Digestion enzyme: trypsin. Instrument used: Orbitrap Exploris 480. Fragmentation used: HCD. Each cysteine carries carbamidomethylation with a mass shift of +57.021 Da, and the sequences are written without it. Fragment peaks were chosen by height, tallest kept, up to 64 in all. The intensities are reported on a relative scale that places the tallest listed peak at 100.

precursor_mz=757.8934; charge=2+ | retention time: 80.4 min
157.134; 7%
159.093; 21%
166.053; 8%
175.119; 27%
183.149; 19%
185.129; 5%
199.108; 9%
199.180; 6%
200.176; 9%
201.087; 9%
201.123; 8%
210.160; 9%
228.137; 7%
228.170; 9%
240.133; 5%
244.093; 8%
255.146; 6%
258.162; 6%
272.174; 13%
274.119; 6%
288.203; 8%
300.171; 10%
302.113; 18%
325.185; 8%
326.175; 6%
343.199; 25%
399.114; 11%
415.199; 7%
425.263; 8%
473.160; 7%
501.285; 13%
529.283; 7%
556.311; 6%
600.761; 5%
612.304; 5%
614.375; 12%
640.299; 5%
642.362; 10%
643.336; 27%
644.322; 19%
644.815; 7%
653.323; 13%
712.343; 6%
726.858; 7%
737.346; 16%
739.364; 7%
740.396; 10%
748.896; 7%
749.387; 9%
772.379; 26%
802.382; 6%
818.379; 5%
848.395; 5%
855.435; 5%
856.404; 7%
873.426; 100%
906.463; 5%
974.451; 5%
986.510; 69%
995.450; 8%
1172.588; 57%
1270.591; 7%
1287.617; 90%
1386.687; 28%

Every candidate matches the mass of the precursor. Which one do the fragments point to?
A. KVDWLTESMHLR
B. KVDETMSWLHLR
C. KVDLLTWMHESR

Select A (KVDWLTESMHLR). Matches among the b and y ions: 14 for A, 9 for B and 7 for C.

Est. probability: 0.99
Marked peaks:
159.093 immonium W
175.119 y1
200.176 a2
210.160 b2-18
228.170 b2
272.174 int WL-28
274.119 int DW-28
288.203 y2
300.171 int WL
302.113 int DW
325.185 b3-18
326.175 b3-17
343.199 b3
415.199 int DWL
425.263 y3
501.285 a4
529.283 b4
642.362 b5
643.336 y5
748.896 prec-18^2+
749.387 prec-17^2+
772.379 y6
855.435 b7-17
856.404 y7-17
873.426 y7
986.510 y8
1172.588 y9
1270.591 y10-17
1287.617 y10
1386.687 y11